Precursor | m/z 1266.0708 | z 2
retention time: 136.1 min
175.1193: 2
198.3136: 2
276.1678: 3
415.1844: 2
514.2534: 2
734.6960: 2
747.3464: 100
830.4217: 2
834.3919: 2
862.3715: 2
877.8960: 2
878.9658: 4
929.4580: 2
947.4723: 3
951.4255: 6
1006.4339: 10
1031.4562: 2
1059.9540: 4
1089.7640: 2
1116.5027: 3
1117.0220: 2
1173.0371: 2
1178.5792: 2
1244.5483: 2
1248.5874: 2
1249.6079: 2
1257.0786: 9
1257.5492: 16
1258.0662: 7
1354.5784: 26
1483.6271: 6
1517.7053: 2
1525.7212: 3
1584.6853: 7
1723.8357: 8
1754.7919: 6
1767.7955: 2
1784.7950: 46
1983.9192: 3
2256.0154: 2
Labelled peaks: y1 = 175.1193; y2 = 276.1678; y7 = 747.3464; y8 = 862.3715; y10 = 1006.4339; y12 = 1257.5492; y13 = 1354.5784; y14 = 1483.6271; y15 = 1584.6853; y17 = 1754.7919; y17(2+) = 877.8960; y18(2+) = 951.4255; y19(2+) = 1031.4562; y20(2+) = 1059.9540; y21(2+) = 1116.5027; y22(2+) = 1173.0371; b8 = 834.3919; b9 = 947.4723; b14 = 1525.7212; b17 = 1784.7950; b9-18 = 929.4580; b17-17 = 1767.7955; precursor-18(2+) = 1257.0786
Hits:
1) GELLGC[Carbamidomethyl]FGLTEPNHGSDPGGMETR (prob. 99%)
Error: +2.1 ppm
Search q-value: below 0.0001
Protein match: Glutaryl-CoA dehydrogenase, mitochondrial (Gcdh, Q60759)
Measured neutral mass: 2530.127 Da
Residues the ladder does not order: G1-E2, N13-H14, G15-S16, P18-E22

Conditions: organism=Mus musculus. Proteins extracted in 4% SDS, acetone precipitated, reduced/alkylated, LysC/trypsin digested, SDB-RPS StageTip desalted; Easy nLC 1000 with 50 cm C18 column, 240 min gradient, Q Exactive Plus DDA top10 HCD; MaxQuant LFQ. Conditions of this sample: material: primary hepatocytes; genotype: liver-specific Cluh knockout. Peptides were produced with trypsin as the protease. Frag. method: HCD.